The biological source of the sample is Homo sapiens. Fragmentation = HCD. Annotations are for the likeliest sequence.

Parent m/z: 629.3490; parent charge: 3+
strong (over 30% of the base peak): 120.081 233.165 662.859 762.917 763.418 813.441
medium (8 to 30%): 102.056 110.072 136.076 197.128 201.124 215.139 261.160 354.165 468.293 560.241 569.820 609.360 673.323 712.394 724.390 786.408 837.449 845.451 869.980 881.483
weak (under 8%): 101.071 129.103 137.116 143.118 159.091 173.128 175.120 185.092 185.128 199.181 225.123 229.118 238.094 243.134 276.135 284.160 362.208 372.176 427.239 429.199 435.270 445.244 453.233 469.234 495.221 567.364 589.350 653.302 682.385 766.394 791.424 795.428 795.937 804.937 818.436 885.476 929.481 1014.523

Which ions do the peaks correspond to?
102.056 -> E immonium | 120.081 -> F immonium | 159.091 -> W immonium | 173.128 -> internal TV-CO | 175.120 -> y1 | 197.128 -> internal LT-H2O | 201.124 -> internal TV | 215.139 -> internal LT | 229.118 -> internal EV | 233.165 -> a2 | 261.160 -> b2 | 362.208 -> b3 | 445.244 -> b4-H2O | 569.820 -> y10^2+ | 662.859 -> y11^2+ | 712.394 -> y12^2+ | 762.917 -> y13^2+ | 763.418 -> y13^2+ isotope | 813.441 -> y14^2+ | 869.980 -> y15^2+ | 881.483 -> y8

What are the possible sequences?
* FLTTVWTRPGPEVLNR - 99%